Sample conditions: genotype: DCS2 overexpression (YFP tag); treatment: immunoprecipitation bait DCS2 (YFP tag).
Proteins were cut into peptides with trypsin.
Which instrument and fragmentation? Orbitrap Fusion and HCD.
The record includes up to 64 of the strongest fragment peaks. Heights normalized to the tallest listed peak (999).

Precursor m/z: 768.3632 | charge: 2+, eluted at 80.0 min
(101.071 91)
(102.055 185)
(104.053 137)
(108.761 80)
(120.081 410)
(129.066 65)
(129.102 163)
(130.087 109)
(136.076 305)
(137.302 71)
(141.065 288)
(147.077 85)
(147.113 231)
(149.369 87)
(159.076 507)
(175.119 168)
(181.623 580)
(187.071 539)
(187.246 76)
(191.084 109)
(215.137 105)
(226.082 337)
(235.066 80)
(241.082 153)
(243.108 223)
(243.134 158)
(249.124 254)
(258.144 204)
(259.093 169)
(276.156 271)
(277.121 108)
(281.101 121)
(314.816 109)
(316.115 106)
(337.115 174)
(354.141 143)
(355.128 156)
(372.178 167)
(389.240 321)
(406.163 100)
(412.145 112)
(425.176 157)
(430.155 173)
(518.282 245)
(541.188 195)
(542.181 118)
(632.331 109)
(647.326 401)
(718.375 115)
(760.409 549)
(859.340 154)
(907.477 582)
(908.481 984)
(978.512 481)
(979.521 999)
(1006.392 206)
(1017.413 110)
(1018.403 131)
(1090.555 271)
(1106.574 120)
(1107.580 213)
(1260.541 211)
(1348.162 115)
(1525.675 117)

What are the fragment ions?
101.071: imm. Q, 102.055: imm. E, 120.081: imm. F, 129.102: y1-H2O, 130.087: y1-NH3, 147.113: y1, 159.076: a2, 187.071: b2, 258.144: y2-H2O, 276.156: y2, 316.115: b3, 372.178: internal-LEE, 389.240: y3, 412.145: b4-H2O, 430.155: b4, 518.282: y4, 541.188: b5-NH3, 647.326: y5, 760.409: y6, 907.477: y7, 978.512: y8, 1106.574: y9

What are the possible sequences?
GEENQAFLEELEK
Match confidence: 0.99

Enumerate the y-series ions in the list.
y1, y2, y3, y4, y5, y6, y7, y8 and y9.

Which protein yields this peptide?
Protein GID8 homolog (GID8, Q84WK5), residues 148 to 160 (shared; other genes: 4).